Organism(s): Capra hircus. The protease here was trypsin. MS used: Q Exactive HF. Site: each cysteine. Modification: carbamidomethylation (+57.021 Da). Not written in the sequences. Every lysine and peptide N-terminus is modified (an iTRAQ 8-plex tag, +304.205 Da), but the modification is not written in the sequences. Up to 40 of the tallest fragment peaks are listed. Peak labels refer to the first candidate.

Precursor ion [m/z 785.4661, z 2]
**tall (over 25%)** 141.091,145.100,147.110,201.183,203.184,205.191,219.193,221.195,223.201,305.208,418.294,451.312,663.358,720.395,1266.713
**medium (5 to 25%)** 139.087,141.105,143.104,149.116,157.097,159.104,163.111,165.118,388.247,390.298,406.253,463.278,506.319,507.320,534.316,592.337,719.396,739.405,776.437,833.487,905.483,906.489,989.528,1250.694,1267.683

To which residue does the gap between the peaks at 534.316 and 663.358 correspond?
The interval measures 129.042 and matches glutamate (E), residue mass 129.043.

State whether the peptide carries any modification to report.
None to report.

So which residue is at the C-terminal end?
The residue is lysine (K).

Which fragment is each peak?
b4+ (663.358), y1+ (451.312), whole tag (305.208), b3+ (534.316), b2+ (463.278), b1+ (406.253), b5+ (776.437), b6+ (905.483), a3+ (506.319)

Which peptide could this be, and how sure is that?
TGAELETLK
Estimated confidence: 0.99